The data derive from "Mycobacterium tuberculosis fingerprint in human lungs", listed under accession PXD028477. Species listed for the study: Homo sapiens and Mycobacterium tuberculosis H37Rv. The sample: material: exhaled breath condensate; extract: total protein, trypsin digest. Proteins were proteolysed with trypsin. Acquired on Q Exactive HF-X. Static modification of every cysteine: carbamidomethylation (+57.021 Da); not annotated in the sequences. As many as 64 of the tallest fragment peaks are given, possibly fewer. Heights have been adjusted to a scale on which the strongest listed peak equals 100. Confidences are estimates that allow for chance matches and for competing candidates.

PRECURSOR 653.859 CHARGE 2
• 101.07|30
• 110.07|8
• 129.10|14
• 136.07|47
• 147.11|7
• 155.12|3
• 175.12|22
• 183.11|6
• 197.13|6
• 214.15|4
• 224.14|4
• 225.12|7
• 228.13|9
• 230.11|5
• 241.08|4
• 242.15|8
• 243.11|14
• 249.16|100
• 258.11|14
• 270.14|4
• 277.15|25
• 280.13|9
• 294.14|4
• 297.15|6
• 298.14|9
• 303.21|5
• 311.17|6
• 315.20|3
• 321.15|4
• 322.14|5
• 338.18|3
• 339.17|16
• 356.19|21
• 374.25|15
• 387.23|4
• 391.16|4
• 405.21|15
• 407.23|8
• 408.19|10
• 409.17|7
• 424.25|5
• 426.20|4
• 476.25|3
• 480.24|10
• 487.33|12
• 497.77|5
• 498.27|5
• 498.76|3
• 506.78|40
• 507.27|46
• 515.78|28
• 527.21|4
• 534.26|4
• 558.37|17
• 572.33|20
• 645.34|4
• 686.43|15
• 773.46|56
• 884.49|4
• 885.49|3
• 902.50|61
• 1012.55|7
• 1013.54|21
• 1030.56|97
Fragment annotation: 249.16: a2, 1030.56: y9, 902.50: y8, 773.46: y7, 136.07: imm Y, 507.27: y9-NH3++, 506.78: y9-H2O++, 101.07: imm Q, 515.78: y9++, 277.15: b2, 175.12: y1, 1013.54: y9-NH3, 572.33: y10++, 558.37: y5, 374.25: y3, 686.43: y6, 405.21: b3, 258.11: QE internal, 487.33: y4, 242.15: IQ internal, 1012.55: y9-H2O, 303.21: y2, 230.11: QE-CO internal, 534.26: b4, 214.15: IQ-CO internal, 387.23: y7++, 884.49: y8-H2O, 645.34: prec-NH3++
Proposed sequence: YIQESQALAKR
Conf.: very high, 99%
PTMs: none
Formula: C57H95N17O18
Calculated mass: 1305.7041 Da
Matched intensity: 75%
Bond coverage: 10 of 10
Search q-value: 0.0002
From protein: Alpha-fetoprotein (AFP, P02771)
Residues the ladder does not order: none